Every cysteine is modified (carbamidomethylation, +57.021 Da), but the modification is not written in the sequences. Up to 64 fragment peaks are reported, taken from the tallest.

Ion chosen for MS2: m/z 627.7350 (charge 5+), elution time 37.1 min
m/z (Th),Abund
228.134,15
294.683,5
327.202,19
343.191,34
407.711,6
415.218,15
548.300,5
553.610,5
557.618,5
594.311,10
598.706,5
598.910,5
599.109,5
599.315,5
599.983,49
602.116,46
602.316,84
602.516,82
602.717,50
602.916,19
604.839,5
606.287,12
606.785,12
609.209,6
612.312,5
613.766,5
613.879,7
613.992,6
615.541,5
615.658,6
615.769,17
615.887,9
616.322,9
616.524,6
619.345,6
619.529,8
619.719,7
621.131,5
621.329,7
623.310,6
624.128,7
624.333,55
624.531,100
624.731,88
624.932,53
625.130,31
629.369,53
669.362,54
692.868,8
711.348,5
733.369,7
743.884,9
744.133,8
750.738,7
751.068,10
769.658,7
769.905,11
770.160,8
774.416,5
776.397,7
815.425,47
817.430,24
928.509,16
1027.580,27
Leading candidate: RKREDEAPILEQRENRMNPLRCPVK
Confidence: fairly confident, 90%
Error: +1.2 ppm
Precursor neutral mass: 3133.639 Da
Peaks accounted for: y11++ at 692.87, y14+++ at 599.98, y18+++ at 750.74, y19+++ at 774.42, y20+++ at 817.43, b5++ at 343.19, b6++ at 407.71, b9++ at 548.30, b10++ at 604.84, b11++ at 669.36, parent-H2O^5 at 624.13, parent-NH3^5 at 624.33, parent-NH3^5 isotope at 624.53, parent-NH3^5 2nd isotope at 624.73, parent-NH3^5 3rd isotope at 624.93, y18+++ isotope at 751.07

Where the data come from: Species of origin: Homo sapiens. Sample details: strain: U2OS; treatment: untreated; time: 0 h; extract: His10-SUMO-2 conjugate purification (denaturing). Proteins were cut into peptides with trypsin. Fragmentation mode: HCD.